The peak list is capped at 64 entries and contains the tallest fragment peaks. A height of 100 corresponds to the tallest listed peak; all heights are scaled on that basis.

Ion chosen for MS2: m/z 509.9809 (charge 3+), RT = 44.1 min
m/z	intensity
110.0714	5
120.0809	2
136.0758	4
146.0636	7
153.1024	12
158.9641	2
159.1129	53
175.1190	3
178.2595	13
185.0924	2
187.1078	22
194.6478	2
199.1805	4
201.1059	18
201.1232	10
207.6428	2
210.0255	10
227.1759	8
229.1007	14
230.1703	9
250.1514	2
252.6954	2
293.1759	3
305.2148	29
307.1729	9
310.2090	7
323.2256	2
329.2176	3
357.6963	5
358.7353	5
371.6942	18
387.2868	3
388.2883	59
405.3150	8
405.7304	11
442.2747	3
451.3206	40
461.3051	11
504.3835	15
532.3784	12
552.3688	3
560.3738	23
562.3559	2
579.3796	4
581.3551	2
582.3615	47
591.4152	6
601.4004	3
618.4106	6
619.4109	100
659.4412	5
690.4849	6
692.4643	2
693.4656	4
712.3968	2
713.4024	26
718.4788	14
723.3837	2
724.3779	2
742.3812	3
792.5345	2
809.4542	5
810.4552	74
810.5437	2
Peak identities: 451.32 -> y1 +K(tmtpro), 582.36 -> y2 +M, 713.40 -> y3 +M, 810.46 -> y4 +P, 405.73 -> y4++, 187.11 -> b2 +SV, 619.41 -> b3 +K(tmtpro), 310.21 -> b3++, 718.48 -> b4 +V, 601.40 -> b3-H2O, 159.11 -> a2, 591.42 -> a3, 690.48 -> a4, 201.11 -> internal PM-CO, 229.10 -> internal PM, 504.38 -> internal VK(tmtpro)-CO, 532.38 -> internal VK(tmtpro), 305.21 -> cleaved tag
Suggested sequence: SVK(tmtpro)VPMMK(tmtpro)
Estimated confidence: almost certain, 99%
Formula: C56[13C]14H124N12[15N]4O16S2; Calculated mass: 1526.9174 Da; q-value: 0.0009; Measured neutral mass: 1526.921 Da; Residues whose order the peaks leave open: S1-V2

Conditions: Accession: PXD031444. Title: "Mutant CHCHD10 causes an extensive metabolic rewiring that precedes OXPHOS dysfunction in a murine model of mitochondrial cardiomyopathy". The sample under study is from Mus musculus. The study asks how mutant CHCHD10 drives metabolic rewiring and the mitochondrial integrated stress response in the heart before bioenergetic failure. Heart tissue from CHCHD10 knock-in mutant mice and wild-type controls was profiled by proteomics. Sample conditions: material: heart. The digestion used trypsin. Instrument: Orbitrap Fusion Lumos, HCD.